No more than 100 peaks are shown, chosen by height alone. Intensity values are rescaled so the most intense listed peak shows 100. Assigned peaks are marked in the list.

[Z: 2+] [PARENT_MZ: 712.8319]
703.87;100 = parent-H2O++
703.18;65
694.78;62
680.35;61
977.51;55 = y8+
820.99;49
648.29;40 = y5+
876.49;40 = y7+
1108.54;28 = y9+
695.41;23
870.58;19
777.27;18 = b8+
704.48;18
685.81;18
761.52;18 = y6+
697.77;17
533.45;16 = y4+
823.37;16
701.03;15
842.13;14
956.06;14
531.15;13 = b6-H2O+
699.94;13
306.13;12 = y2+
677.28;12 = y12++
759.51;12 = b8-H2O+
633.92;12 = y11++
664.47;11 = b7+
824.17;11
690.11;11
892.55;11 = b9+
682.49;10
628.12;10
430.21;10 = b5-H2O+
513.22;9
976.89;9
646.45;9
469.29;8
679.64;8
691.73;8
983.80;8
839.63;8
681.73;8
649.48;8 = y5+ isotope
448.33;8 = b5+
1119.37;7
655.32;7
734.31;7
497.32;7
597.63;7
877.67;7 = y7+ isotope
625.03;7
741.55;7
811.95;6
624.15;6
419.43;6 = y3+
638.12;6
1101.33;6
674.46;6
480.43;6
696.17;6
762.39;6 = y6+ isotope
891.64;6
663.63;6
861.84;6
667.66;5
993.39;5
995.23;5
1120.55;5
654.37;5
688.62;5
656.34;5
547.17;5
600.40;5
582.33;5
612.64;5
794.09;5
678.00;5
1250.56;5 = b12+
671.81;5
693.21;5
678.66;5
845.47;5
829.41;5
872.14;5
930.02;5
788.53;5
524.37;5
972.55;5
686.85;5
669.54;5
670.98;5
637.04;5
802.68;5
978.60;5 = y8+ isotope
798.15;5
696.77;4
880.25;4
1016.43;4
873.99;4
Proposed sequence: ASGTMTDIDNLMR
Estimated confidence: 99%
Calculated monoisotopic mass: 1423.6435 Da
Precursor mass error: +4.0 ppm
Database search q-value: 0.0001
Precursor neutral mass: 1423.649 Da

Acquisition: The study's record names Bathymodiolus thermophilus and Bathymodiolus azoricus. Recorded for this sample: material: gill tissue. Protein cleavage by trypsin. The fragment scans are low resolution (about ±0.5 m/z).